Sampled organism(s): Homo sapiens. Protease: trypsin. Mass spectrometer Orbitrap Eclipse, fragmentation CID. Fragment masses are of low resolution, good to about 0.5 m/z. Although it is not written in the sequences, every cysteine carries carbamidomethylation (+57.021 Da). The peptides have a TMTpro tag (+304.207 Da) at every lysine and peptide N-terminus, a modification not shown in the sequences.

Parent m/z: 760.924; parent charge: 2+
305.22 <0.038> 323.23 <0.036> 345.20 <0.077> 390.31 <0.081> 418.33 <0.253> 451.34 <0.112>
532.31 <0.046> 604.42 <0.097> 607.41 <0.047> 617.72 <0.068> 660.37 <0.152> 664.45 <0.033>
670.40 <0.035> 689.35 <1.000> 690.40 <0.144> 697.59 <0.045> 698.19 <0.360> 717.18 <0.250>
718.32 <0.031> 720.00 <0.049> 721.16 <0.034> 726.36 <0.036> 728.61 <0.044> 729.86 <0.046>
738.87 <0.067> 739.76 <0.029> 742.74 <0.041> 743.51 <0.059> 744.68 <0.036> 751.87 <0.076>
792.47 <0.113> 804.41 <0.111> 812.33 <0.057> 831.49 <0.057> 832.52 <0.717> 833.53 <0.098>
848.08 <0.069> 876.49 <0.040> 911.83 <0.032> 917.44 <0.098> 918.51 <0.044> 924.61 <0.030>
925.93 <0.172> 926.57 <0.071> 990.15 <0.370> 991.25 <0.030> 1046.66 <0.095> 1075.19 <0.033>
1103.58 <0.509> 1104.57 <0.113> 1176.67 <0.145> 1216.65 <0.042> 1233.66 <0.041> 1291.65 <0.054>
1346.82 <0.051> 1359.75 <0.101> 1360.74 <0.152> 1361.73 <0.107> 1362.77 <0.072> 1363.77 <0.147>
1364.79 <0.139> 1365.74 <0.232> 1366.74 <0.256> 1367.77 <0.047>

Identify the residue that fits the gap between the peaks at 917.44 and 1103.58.
It works out to 186.14, which fits tryptophan (W) (residue mass 186.08).

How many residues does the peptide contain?
Peptide length = 11 residues.

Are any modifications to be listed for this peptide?
The answer is no.

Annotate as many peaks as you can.
689.35 -> y7 | 804.41 -> y8 | 917.44 -> y9 | 1103.58 -> y10 | 418.33 -> b1 | 604.42 -> b2 | 832.52 -> b4 | 1176.67 -> b8 | 1233.66 -> b9 | 1346.82 -> b10 | 1216.65 -> b9-NH3 | 390.31 -> a1 | 690.40 -> y7 13C | 833.53 -> b4 13C | 918.51 -> y9 13C | 1104.57 -> y10 13C

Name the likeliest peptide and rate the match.
IWIDGTGEGLR, very strong

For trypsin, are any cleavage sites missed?
None were missed.

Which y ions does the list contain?
y7, y8, y9 and y10.